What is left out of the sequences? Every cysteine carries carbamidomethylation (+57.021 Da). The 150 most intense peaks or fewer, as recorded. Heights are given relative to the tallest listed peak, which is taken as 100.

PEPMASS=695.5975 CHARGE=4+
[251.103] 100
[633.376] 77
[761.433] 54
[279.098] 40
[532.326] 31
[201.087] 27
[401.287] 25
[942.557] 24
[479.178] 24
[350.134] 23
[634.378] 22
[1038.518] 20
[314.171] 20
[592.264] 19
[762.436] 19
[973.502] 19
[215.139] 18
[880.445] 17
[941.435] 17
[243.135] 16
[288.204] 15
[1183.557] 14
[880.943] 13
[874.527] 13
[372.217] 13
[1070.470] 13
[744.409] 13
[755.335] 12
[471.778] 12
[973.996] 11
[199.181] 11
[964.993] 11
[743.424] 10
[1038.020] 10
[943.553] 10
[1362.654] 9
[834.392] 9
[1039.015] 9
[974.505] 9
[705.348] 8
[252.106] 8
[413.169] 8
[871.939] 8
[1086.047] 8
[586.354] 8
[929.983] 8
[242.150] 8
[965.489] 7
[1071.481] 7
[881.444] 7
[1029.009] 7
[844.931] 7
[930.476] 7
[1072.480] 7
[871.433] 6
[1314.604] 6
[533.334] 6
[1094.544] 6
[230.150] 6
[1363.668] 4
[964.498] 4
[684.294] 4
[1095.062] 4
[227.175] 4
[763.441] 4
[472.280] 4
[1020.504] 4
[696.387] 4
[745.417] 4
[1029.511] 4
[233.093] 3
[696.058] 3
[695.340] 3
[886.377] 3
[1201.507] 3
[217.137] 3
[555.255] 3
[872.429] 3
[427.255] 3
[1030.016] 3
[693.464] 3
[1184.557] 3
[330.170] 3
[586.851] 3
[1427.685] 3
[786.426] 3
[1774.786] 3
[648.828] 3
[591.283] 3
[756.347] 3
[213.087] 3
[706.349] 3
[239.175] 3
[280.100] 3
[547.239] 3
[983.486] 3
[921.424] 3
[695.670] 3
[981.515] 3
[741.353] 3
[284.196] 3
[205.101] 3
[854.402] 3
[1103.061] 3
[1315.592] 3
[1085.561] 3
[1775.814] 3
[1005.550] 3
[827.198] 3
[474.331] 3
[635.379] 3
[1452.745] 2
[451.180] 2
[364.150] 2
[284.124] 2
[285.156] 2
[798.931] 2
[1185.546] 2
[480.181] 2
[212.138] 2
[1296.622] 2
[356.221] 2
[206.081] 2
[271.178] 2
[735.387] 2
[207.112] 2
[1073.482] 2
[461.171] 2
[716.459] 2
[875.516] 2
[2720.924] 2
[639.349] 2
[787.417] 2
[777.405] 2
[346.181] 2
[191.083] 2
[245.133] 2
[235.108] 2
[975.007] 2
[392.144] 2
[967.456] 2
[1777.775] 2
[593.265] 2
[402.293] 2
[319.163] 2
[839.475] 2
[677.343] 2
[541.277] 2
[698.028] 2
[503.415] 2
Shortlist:
* DYAELLESVADRPDAEMLQTMLLR | high, 99%
Monoisotopic mass: 2778.3568 Da | Explained intensity: 75% | Backbone bonds with an ion: 18 of 23 | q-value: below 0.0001 | Source protein: Ribonuclease R (rnr, P21499) | Position in protein: 518-541
Interpreted peaks: 288.204 y_2, 401.287 y_3, 532.326 y_4, 633.376 y_5, 761.433 y_6, 874.527 y_7, 1005.550 y_8, 787.417 y_13++, 844.931 y_14++, 880.445 y_15++, 929.983 y_16++, 973.502 y_17++, 1038.020 y_18++, 1094.544 y_19++, 279.098 b_2, 350.134 b_3, 479.178 b_4, 592.264 b_5, 705.348 b_6, 834.392 b_7, 921.424 b_8, 1020.504 b_9, 1362.654 b_12, 271.178 y_2-NH3, 743.424 y_6-H2O, 744.409 y_6-NH3, 372.217 y_6-H2O++, 871.433 y_15-H2O++, 871.939 y_15-NH3++, 964.498 y_17-H2O++, 964.993 y_17-NH3++, 1029.009 y_18-H2O++, 1085.561 y_19-H2O++, 1086.047 y_19-NH3++, 461.171 b_4-H2O, 251.103 a_2, 451.180 a_4, 199.181 int LL-CO, 201.087 int AE, 207.112 int YA-CO, 213.087 int PD, 215.139 int EL-CO, 217.137 int ML-CO, 227.175 int LL, 235.108 int YA, 242.150 int LQ, 243.135 int EL, 245.133 int ML, 284.124 int PDA, 314.171 int AEL, 346.181 int TML, 356.221 int ELL, 364.150 int YAE, 413.169 int PDAE, 427.255 int AELL, 252.106 a_2 iso1, 280.100 b_2 iso1, 402.293 y_3 iso1, 480.181 b_4 iso1, 533.334 y_4 iso1, 593.265 b_5 iso1, 634.378 y_5 iso1, 635.379 y_5 iso2, 706.349 b_6 iso1, 745.417 y_6-NH3 iso1, 762.436 y_6 iso1, 763.441 y_6 iso2, 880.943 y_15++ iso1, 881.444 y_15++ iso2, 965.489 y_17-NH3++ iso1, 973.996 y_17++ iso1, 974.505 y_17++ iso2, 975.007 y_17++ iso3, 1029.511 y_18-H2O++ iso1, 1030.016 y_18-H2O++ iso2, 1038.518 y_18++ iso1, 1039.015 y_18++ iso2, 1363.668 b_12 iso1
Further peaks fit a co-eluting peptide: VAIANVLKEEGFIEDFKVEGDTKPELELTLK (5+, m/z 695.78): 284.196 b_3, 474.331 y_4, 716.459 y_6, 942.557 y_8

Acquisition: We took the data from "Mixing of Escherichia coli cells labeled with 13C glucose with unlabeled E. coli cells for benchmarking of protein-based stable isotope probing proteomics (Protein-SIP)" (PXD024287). The sample was prepared from Escherichia coli. SDT lysis at 95 °C, FASP tryptic digestion; 400 ng peptides on a C18 precolumn and 50 cm PepMap C18 EASY-Spray column, 140 min gradient, Q Exactive Plus, MS1 resolution 70,000. Sample details: strain: K-12; material: cell pellet; medium: M9 minimal medium with glucose. Digestion enzyme: trypsin. The mass spectrometer used was Q Exactive Plus, with HCD as the fragmentation method.